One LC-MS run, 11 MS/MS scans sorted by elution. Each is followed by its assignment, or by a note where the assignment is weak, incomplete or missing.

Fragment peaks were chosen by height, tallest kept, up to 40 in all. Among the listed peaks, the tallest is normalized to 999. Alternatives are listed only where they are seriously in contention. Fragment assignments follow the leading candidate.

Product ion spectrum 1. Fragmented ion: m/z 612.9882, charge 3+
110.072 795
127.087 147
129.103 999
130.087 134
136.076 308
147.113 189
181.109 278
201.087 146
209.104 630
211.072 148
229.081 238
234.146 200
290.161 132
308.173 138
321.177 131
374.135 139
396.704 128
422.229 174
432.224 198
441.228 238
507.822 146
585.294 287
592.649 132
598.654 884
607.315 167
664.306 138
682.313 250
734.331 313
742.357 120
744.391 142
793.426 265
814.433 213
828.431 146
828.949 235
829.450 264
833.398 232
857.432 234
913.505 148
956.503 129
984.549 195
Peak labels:
mz,ion
147.113,y1+ +K
234.146,y2+ +S
321.177,y3+ +S
422.229,y4+ +T
585.294,y5+ +Y
814.433,y7+ +TK
913.505,y8+ +V
984.549,y9+ +A
209.104,b2+ +HA
308.173,b3+ +V
682.313,b7+
129.103,y1-H2O+
130.087,y1-NH3+
290.161,b3-H2O+
664.306,b7-H2O+
181.109,a2+
607.315,precursor-NH3+++
110.072,Imm-H
136.076,Imm-Y
Best candidate: HAVSEGTK(+43.01)AVTKYTSSK 60% / HAVSEGTKAVTK(+43.01)YTSSK 25%

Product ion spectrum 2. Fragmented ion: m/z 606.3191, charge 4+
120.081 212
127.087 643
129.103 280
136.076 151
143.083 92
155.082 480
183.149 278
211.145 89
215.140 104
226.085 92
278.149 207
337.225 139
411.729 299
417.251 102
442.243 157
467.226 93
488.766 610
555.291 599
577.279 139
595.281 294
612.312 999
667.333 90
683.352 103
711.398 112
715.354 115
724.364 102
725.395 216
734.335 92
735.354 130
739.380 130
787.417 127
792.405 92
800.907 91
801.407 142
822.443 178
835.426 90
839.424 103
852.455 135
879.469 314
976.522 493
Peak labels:
mz,ion
442.243,y4+
555.291,y5+ +P(+15.99)
278.149,y5++
612.312,y6+ +G
725.395,y7+ +I
822.443,y8+ +P
411.729,y8++
879.469,y9+ +G
976.522,y10+ +P
488.766,y10++
155.082,b2+ +GP
467.226,b6+
595.281,b8+ +GA
667.333,b16++
800.907,b19++ +LPG
577.279,b8-H2O+
715.354,b17-NH3++
792.405,b19-NH3++
127.087,a2+
183.149,int LP-CO
211.145,int LP
801.407,b19++ 13C
Best candidate: GPPGSAGAPGKDGLNGLPGPIGP(+15.99)P(+15.99)GPR 35%

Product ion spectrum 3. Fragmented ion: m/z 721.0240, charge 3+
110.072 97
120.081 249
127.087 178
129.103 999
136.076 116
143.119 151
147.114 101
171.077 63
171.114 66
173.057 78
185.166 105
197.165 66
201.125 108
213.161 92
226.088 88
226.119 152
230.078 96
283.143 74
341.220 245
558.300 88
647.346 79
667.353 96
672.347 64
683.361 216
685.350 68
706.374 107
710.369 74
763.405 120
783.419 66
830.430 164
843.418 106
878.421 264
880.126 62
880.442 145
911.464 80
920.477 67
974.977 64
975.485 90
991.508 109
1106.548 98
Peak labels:
mz,ion
147.114,y1+ +K
341.220,y3+ +PP
171.114,y3++
683.361,y6+ +PMN
830.430,y7+ +F
173.057,b2+ +DG
230.078,b3+ +G
129.103,y1-H2O+
120.081,Imm-F
Best candidate: DGGDTVTVKDDQVFPMNPPK with an M+1 precursor 85%

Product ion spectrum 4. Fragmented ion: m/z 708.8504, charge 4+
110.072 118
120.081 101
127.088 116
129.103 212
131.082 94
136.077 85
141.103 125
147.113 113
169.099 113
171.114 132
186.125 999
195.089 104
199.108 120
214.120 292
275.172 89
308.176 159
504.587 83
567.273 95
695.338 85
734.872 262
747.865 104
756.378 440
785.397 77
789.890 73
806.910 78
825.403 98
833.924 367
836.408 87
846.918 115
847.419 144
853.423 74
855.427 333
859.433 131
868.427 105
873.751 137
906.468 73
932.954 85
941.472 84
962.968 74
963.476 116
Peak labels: -
Best candidate: no peptide assigned

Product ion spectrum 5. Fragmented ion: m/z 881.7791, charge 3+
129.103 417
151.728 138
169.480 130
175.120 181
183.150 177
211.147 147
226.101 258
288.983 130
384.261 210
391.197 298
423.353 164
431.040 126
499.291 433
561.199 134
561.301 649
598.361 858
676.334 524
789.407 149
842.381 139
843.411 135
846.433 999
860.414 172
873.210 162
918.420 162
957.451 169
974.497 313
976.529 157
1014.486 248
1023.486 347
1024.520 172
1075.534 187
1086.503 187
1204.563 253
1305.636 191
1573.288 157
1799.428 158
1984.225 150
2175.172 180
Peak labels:
mz,ion
175.120,y1+ +R
391.197,y3+ +SE
561.301,y5+ +GL
676.334,y6+ +D
789.407,y7+ +L
846.433,y8+ +G
974.497,y9+ +Q
1075.534,y10+ +T
1204.563,y11+ +T(+27.99)
1305.636,y12+ +T
918.420,y18++
1023.486,y20++ +PL
499.291,b5+
598.361,b6+ +V
957.451,y9-NH3+
1014.486,y20-H2O++
183.150,int PL-CO
211.147,int PL
384.261,int KGVV
Best candidate: VDKGVVPLAGTDGETT(+27.99)TQGLDGLSER 40% / VDKGVVPLAGTDGET(+27.99)TTQGLDGLSER 40%

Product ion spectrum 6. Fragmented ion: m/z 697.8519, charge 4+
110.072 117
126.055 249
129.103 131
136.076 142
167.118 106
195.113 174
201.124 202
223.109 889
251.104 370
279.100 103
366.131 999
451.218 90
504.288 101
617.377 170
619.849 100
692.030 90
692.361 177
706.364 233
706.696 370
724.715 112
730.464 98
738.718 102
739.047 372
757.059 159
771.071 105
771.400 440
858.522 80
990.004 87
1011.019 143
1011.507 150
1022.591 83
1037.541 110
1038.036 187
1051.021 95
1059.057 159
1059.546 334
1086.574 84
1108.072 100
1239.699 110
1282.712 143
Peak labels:
mz,ion
504.288,y4+
617.377,y5+ +I
730.464,y6+ +I
858.522,y7+ +Q
251.104,b2+ +SY
366.131,b3+ +D
223.109,a2+
110.072,Imm-H
136.076,Imm-Y
Best candidate: SYDIPPPPMDEKHPYYQIISK(+43.01)AR 35%

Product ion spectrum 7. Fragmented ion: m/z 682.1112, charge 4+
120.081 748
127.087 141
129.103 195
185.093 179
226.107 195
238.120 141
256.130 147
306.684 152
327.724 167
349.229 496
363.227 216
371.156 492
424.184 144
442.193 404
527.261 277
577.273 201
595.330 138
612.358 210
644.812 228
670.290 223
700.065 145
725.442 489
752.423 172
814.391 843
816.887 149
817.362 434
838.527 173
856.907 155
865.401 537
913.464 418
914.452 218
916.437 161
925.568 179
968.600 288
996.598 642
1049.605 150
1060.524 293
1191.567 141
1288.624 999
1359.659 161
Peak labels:
mz,ion
527.261,y4+
814.391,y7+ +MGV
913.464,y8+ +V
1060.524,y9+ +F
1191.567,y10+ +M
1288.624,y11+ +P
644.812,y11++
1359.659,y12+ +A
816.887,y15++ +SAD
865.401,y16++ +P
577.273,y16+++
612.358,b6+
306.684,b6++
725.442,b7+ +I
363.227,b7++
838.527,b8+ +I
925.568,b9+ +S
996.598,b10+ +A
129.103,y1-H2O+
856.907,y16-NH3++
595.330,b6-NH3+
968.600,a10+
185.093,int PS
238.120,int SAP-H2O
256.130,int SAP
371.156,int PSAD
442.193,int PSADA
120.081,Imm-F
Best candidate: GGAK(+43.01)RVIISAPSADAPMFVMGVNHEK 85%

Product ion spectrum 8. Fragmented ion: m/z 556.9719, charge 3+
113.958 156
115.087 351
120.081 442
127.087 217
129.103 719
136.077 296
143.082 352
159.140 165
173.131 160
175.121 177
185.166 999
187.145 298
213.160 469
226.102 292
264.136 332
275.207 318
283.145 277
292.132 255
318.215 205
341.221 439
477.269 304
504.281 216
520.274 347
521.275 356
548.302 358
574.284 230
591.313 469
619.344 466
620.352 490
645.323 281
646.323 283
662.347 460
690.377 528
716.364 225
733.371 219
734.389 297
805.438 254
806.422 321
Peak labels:
mz,ion
318.215,y2+ +K(+43.01)K
520.274,y4+ +SD
591.313,y5+ +A
662.347,y6+ +A
733.371,y7+ +A
213.160,b2+ +VI
341.221,b3+ +Q
504.281,b4+ +Y
129.103,y1-H2O+
574.284,y5-NH3+
645.323,y6-NH3+
716.364,y7-NH3+
805.438,b7-H2O+
806.422,b7-NH3+
185.166,a2+
115.087,int AA-CO
143.082,int AA
264.136,int QY-CO
292.132,int QY
120.081,Imm-F
136.077,Imm-Y
Best candidate: VIQYFATIAAASDK(+43.01)K 80%

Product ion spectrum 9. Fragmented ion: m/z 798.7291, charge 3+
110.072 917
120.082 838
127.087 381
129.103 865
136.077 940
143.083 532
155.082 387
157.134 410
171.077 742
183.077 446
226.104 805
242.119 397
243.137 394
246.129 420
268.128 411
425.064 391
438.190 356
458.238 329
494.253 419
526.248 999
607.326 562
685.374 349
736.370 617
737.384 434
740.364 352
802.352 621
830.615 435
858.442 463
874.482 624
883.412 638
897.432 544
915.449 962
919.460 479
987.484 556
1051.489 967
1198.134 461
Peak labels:
mz,ion
607.326,y6+
736.370,y7+ +E
883.412,y8+ +M(+15.99)
1051.489,y10+ +PA
526.248,y10++
802.352,b8+
915.449,b9+ +I
129.103,y1-H2O+
494.253,y10-CH4SO++
897.432,b9-H2O+
120.082,Imm-F
Best candidate: TGGTLEDQIIEANPAM(+15.99)EAFGNAK with an M+1 precursor 60% / TGGTLEDQIIEANP(+15.99)AMEAFGNAK with an M+1 precursor 20% / TGGTLEDQIIEAN(+0.98)PAM(+15.99)EAFGNAK 5%

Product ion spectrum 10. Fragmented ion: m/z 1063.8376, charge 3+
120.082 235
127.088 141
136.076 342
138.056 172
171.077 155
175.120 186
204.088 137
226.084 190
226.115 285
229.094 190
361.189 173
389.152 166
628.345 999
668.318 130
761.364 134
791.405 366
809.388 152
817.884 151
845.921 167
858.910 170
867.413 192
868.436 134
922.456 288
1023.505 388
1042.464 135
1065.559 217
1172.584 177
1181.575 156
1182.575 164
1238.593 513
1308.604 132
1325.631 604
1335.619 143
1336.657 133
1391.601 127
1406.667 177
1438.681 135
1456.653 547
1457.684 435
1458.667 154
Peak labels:
mz,ion
175.120,y1+ +R
361.189,y3+ +AD
628.345,y6+ +PGI
791.405,y7+ +Y
922.456,y8+ +M
1023.505,y9+ +T
1181.575,y11+ +GT
1238.593,y12+ +G
1325.631,y13+ +S
1456.653,y14+ +M
389.152,b3+ +C(+57.02)DI
1172.584,b9+
1335.619,b10+ +Y
668.318,b10++
1406.667,b11+ +A
817.884,b13++ +NN
867.413,b14++ +V
1308.604,y13-NH3+
1438.681,y14-H2O+
1042.464,b8-NH3+
809.388,b13-NH3++
858.910,b14-NH3++
229.094,int NN
136.076,Imm-Y
1182.575,y11+ 13C
Best candidate: C(+57.02)DIDIRK(+43.01)DLYANNVMSGGTTMYPGIADR 85%

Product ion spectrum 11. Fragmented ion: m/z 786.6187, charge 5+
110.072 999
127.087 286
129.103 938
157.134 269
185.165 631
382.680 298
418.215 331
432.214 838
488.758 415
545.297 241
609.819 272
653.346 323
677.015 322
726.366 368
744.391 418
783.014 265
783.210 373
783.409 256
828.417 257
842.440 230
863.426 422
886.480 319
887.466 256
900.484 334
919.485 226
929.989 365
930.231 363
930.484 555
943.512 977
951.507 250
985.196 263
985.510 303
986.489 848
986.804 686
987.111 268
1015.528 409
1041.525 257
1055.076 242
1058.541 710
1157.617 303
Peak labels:
mz,ion
886.480,y7+
943.512,y8+ +G
1058.541,y9+ +D
1157.617,y10+ +V
1055.076,y19++
985.196,y27+++
726.366,b6+
863.426,b7+ +H
432.214,b7++
488.758,b8++ +I
545.297,b9++ +I
609.819,b10++ +E
653.346,b17+++
677.015,b18+++ +A
1041.525,y9-NH3+
185.165,a2+
783.014,precursor-H2O^5
783.210,precursor-NH3^5
110.072,Imm-H
783.409,precursor-NH3^5 13C
Best candidate: VIHDNFHIIEGLMTTVHAITATQKTVDGPSGK(+43.01)LWR 35%

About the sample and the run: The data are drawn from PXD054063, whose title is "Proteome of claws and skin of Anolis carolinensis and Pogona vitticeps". The study covers Anolis carolinensis and Pogona vitticeps. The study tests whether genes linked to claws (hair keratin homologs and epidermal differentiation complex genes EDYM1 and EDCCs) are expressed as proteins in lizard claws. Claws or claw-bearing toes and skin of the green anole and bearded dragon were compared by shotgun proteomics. Sample conditions: material: back skin. Digestion of the proteins employed trypsin. Spectra were acquired by HCD fragmentation; the instrument was Orbitrap Exploris 480.